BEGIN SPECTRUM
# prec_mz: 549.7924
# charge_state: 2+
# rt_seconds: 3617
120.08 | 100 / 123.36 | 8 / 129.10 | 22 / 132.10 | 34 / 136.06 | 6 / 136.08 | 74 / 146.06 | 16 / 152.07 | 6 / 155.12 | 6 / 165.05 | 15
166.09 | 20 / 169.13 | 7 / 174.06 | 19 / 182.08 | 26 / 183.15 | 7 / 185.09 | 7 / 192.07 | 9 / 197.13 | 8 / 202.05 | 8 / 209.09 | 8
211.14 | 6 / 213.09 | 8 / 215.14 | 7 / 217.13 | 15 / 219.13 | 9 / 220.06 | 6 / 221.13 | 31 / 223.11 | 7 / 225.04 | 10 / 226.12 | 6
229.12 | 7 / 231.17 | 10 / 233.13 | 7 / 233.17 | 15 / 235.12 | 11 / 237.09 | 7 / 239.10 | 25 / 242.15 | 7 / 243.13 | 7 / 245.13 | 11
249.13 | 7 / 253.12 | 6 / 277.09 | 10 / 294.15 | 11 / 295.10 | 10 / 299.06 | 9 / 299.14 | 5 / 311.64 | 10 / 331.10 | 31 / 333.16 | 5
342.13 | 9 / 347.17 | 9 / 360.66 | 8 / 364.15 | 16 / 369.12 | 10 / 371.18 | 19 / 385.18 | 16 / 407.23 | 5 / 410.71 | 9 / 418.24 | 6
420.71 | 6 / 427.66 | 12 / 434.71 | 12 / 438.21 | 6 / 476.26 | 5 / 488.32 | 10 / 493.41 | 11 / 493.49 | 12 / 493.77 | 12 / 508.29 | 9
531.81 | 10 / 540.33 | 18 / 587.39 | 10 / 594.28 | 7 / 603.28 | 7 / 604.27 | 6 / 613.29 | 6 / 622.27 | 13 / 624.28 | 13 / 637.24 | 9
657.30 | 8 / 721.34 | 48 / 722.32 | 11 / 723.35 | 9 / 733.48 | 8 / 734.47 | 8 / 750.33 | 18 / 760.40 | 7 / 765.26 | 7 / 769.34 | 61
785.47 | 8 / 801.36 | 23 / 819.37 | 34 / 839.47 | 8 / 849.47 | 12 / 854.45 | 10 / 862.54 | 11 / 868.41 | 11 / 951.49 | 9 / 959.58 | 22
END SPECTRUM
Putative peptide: FPWNSHVVL
Confidence in the match: very likely
Mass error: +4.0 ppm; Intensity explained: 25%; Backbone bonds with an ion: 5 of 8; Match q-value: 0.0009; From protein: Piezo-type mechanosensitive ion channel component 1 (PIEZO1, Q92508); Measured neutral mass: 1097.570 Da
Ion assignments: Imm-F 120.08, b6 769.34, int. PWNSHV 721.34, y1 132.10, b6^2 385.18, a2 217.13, b7^2 434.71, b2 245.13, b7 868.41, y2 231.17, y7 854.45, y8 951.49, y8^2 476.26

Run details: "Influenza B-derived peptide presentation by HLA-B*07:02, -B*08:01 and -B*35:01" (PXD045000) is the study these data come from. organism=Homo sapiens. Sample conditions: strain: C1R.B*35:01; material: B-lymphoblastoid cells; genotype: transfected with HLA-B*35:01; treatment: uninfected; extract: HLA class I peptides immunopurified with W6/32 antibody; fraction: pool 4. No protease was added before measurement. Mass spectrometer: Q Exactive.